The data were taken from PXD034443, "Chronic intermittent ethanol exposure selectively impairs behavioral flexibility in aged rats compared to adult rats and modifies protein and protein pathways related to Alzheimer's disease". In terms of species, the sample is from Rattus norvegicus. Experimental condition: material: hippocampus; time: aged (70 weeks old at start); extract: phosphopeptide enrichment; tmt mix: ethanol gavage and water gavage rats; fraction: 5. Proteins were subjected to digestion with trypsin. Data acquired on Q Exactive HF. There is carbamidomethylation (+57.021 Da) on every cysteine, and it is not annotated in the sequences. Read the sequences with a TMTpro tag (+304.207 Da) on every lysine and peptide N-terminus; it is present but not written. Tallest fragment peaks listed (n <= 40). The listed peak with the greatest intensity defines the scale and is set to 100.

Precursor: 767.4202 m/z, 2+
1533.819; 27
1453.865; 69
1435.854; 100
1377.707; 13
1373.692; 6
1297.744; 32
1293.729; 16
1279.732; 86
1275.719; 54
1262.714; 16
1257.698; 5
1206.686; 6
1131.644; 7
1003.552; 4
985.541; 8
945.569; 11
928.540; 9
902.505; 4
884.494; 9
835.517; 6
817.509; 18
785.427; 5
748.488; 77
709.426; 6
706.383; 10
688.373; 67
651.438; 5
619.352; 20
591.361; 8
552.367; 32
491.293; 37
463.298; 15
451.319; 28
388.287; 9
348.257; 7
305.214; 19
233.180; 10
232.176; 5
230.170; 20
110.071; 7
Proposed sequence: WQS(ph)PVTK 0.99
Modified residues: phosphorylation on S3
Molecular formula: C55[13C]14H111N12[15N]4O20P
Monoisotopic mass: 1532.8249 Da
Precursor error: +0.6 ppm
Intensity explained: 40%
Bond coverage: 6 of 6
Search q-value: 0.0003
Organism: Rattus norvegicus
Order not fixed by the main ion series: none
Identified fragments: 451.32 is y(1), 552.37 is y(2), 651.44 is y(3), 748.49 is y(4), 491.29 is b(1), 619.35 is b(2), 817.51 is y(5)-H3PO4, 945.57 is y(6)-H3PO4, 688.37 is b(3)-H3PO4, 785.43 is b(4)-H3PO4, 884.49 is b(5)-H3PO4, 985.54 is b(6)-H3PO4, 463.30 is a(1), 591.36 is a(2), 305.21 is intact tag